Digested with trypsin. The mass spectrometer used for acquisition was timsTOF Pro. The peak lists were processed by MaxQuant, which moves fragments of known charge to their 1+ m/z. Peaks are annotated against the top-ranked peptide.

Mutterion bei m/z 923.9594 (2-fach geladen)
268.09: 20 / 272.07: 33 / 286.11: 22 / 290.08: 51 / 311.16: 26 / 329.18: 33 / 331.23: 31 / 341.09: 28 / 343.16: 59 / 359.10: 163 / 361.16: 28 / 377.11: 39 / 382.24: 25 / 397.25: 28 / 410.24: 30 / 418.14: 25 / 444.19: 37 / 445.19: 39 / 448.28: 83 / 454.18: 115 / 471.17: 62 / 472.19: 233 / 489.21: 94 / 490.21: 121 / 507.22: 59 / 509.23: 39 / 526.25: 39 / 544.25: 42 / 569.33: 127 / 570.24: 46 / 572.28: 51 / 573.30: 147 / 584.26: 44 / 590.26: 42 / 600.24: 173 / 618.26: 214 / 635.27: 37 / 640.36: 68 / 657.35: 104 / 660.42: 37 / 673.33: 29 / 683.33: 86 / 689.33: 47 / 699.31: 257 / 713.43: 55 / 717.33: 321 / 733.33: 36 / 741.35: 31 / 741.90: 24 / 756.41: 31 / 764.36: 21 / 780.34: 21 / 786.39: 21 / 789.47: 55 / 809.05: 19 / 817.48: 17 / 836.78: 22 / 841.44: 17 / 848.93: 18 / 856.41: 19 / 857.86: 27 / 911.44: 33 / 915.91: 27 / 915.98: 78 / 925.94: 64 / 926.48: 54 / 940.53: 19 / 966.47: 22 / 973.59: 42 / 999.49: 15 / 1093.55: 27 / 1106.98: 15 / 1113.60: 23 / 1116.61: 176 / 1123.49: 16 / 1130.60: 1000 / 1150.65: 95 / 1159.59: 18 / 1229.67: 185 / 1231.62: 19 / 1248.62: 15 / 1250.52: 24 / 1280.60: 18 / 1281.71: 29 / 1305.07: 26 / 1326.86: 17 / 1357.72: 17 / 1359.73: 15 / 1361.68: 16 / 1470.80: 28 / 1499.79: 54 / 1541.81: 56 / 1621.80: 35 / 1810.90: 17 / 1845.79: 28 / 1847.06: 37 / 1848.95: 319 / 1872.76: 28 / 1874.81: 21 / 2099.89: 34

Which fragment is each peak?
* 448.28 = y4
* 660.42 = y6 +LV
* 789.47 = y7 +E
* 1130.60 = y10 +PED
* 1229.67 = y11 +V
* 1357.72 = y12 +Q
* 1470.80 = y13 +L
* 290.08 = b2 +EC(cam)
* 377.11 = b3 +S
* 618.26 = b5 +LQ
* 717.33 = b6 +V
* 272.07 = b2-H2O
* 359.10 = b3-H2O
* 472.19 = b4-H2O
* 600.24 = b5-H2O
* 699.31 = b6-H2O
* 590.26 = a5
* 689.33 = a6
* 329.18 = SLQ internal
* 361.16 = C(cam)SL internal
* 471.17 = PEDE internal
* 489.21 = C(cam)SLQ internal
* 584.26 = PEDEL internal
* 683.33 = PEDELV internal

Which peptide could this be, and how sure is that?
EC(cam)SLQVPEDELVSTLK - almost certain